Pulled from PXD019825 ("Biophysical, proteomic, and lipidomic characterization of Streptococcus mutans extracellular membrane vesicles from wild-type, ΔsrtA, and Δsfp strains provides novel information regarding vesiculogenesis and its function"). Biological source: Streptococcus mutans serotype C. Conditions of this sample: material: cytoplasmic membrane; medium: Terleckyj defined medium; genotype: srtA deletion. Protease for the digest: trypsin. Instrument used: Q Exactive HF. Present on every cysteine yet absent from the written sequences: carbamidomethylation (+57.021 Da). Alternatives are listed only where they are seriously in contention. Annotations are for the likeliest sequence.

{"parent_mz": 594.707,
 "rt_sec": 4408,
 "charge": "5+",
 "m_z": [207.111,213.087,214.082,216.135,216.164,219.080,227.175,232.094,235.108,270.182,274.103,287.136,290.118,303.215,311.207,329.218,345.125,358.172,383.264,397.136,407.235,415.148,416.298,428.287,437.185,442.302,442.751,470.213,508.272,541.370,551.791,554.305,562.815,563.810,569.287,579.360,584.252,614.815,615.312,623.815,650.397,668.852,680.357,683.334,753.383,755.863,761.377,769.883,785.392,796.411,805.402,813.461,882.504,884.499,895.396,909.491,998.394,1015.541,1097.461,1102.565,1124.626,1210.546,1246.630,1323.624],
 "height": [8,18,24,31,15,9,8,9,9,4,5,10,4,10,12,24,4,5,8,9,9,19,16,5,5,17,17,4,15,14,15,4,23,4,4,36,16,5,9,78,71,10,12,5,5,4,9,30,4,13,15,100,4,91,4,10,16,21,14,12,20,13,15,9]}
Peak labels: [(303.215, "y2 +KR"), (416.298, "y3 +L"), (579.360, "y4 +Y"), (650.397, "y5 +A"), (813.461, "y6 +Y"), (407.235, "y6^2"), (884.499, "y7 +A"), (442.751, "y7^2"), (1015.541, "y8 +M"), (508.272, "y8^2"), (1102.565, "y9 +S"), (551.791, "y9^2"), (1246.630, "y11 +GS"), (623.815, "y11^2"), (680.357, "y12^2 +I"), (216.135, "b2 +SK"), (329.218, "b3 +I"), (442.302, "b4 +L"), (541.370, "b5 +V"), (1124.626, "b10"), (562.815, "b10^2"), (668.852, "b12^2 +PD"), (769.883, "b14^2 +SD"), (805.402, "b15^2 +A"), (614.815, "y11-H2O^2"), (311.207, "b3-H2O"), (554.305, "b10-NH3^2"), (207.111, "internal AY-CO"), (213.087, "internal PD"), (214.082, "internal GSS-H2O"), (219.080, "internal SM"), (227.175, "internal IL"), (232.094, "internal GSS"), (235.108, "internal AY"), (274.103, "internal SDA"), (290.118, "internal SMA"), (415.148, "internal PDSD"), (437.185, "internal GHQN"), (470.213, "internal FGHQ"), (615.312, "y11-H2O^2 isotope")]
Peptide: SKILVFGHQNPDSDAIGSSMAYAYLKR via the M+1 peak, 90%
Elemental formula: C132H206N36O40S
Calculated mass: 2967.4913 Da
Intensity explained: 82%
Backbone bonds with an ion: 17 of 26
Neutral mass: 2968.499 Da (M+1 peak)